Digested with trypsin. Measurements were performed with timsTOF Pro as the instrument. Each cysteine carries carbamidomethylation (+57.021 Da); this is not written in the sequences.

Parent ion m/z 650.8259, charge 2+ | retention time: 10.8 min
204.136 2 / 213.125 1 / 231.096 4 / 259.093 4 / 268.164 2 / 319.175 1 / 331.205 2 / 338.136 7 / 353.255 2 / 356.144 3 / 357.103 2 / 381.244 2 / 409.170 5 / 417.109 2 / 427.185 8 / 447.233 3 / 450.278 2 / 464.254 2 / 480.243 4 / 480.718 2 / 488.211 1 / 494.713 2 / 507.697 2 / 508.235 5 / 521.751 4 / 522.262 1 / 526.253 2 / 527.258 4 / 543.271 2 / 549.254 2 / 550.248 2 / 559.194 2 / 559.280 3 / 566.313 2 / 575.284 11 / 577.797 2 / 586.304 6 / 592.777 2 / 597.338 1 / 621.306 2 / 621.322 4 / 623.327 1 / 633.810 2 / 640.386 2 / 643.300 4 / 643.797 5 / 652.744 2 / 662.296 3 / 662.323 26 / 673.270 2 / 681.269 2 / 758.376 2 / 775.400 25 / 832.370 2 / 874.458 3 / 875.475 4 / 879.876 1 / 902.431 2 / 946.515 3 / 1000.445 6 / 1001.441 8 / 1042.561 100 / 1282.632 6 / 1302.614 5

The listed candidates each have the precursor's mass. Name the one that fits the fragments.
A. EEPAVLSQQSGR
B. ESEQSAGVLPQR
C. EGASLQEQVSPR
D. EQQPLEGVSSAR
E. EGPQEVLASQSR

A
Totals of matched b and y ions: 12 for A, 1 for B, 1 for C, 1 for D and 1 for E.

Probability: 0.99
Assignments: 319.18 -> y3, 447.23 -> y4, 575.28 -> y5, 662.32 -> y6, 775.40 -> y7, 874.46 -> y8, 1042.56 -> y10, 586.30 -> y11++, 259.09 -> b2, 356.14 -> b3, 427.19 -> b4, 526.25 -> b5, 758.38 -> y7-NH3, 464.25 -> y9-H2O++, 577.80 -> y11-NH3++, 338.14 -> b3-H2O, 409.17 -> b4-H2O, 508.24 -> b5-H2O, 621.32 -> b6-H2O, 231.10 -> a2, 268.16 -> internal PAV